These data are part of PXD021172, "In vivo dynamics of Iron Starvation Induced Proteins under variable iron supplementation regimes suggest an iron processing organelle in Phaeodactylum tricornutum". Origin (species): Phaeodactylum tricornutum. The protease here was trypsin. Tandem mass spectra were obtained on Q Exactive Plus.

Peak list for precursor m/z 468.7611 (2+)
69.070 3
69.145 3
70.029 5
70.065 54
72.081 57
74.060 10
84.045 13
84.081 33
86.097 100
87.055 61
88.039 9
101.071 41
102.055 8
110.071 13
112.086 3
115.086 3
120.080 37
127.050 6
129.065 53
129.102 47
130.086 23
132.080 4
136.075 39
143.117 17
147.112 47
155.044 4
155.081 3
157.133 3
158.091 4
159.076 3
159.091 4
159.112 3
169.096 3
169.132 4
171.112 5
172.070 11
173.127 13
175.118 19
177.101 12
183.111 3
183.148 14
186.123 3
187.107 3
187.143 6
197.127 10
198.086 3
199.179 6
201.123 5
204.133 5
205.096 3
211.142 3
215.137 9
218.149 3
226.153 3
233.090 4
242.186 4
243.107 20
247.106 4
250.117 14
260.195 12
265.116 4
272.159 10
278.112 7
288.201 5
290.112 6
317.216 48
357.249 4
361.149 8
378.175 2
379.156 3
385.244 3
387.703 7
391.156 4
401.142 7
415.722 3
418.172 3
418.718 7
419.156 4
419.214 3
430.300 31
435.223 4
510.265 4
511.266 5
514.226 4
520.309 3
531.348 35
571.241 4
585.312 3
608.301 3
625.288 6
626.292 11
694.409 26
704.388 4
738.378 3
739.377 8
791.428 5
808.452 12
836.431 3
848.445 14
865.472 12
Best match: AGNYTLGLK (confidence 99%)
PTMs: none | Monoisotopic mass: 935.5076 Da | Precursor mass error: +0.0 ppm | Intensity explained: 63% | Cleavages seen: 8 of 8 | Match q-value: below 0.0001 | Protein's organism: Phaeodactylum tricornutum | Precursor neutral mass: 935.508 Da | Order not fixed by the main ion series: none
Assigned peaks:
immonium L/I 86.097
immonium N 87.055
b2 129.065
y3 317.216
y1 147.112
y1-H2O 129.102
a2 101.071
immonium Y 136.075
y5 531.348
immonium K-NH3 84.081
y4 430.300
y6 694.409
y1-NH3 130.086
b3 243.107
internal-LG-CO 143.117
y8-NH3 848.445
internal-NY-CO 250.117
y8 865.472
y2 260.195
y7 808.452
internal-GN 172.070
internal-TL-H2O 197.127
internal-TLG 272.159
immonium T 74.060
internal-TL 215.137
internal-NYT-H2O 361.149
internal-NY 278.112
internal-TL-CO 187.143
y7-NH3 791.428
internal-LG 171.112
internal-YT-H2O 247.106
internal-YTLG 435.223
y2-H2O 242.186
internal-YT 265.116
internal-TLGL 385.244
internal-NYT 379.156